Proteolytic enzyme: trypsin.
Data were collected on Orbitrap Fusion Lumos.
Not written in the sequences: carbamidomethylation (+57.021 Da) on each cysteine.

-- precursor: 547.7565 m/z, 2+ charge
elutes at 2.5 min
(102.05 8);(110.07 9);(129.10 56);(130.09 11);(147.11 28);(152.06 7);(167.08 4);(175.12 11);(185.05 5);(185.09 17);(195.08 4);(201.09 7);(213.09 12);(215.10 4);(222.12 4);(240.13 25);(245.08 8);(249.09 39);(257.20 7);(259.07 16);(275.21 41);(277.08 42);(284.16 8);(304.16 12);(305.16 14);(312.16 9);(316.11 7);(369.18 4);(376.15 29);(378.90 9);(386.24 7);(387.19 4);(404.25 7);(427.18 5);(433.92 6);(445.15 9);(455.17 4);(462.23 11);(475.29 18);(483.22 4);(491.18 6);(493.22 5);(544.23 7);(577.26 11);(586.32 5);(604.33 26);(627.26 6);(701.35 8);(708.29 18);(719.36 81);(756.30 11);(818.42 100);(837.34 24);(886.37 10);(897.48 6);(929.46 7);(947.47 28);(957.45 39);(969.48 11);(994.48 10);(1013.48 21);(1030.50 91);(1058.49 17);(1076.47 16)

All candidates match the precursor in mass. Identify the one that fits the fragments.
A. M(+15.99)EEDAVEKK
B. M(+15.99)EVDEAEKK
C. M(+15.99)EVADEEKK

Best fit: B
Counting the matched b and y ions gives 6 for A, 11 for B and 8 for C.

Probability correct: 99%
Ion assignments: 102.05 -> imm. E; 129.10 -> y1-H2O; 130.09 -> y1-NH3; 147.11 -> y1; 201.09 -> internal EA; 213.09 -> b2-CH4SO; 215.10 -> internal VD; 245.08 -> internal DE; 249.09 -> a2; 257.20 -> y2-H2O; 259.07 -> b2-H2O; 275.21 -> y2; 277.08 -> b2; 312.16 -> b3-CH4SO; 376.15 -> b3; 386.24 -> y3-H2O; 404.25 -> y3; 427.18 -> b4-CH4SO; 445.15 -> internal DEAE; 475.29 -> y4; 491.18 -> b4; 586.32 -> y5-H2O; 604.33 -> y5; 627.26 -> b6-CH4SO; 701.35 -> y6-H2O; 719.36 -> y6; 756.30 -> b7-CH4SO; 818.42 -> y7; 929.46 -> y8-H2O; 947.47 -> y8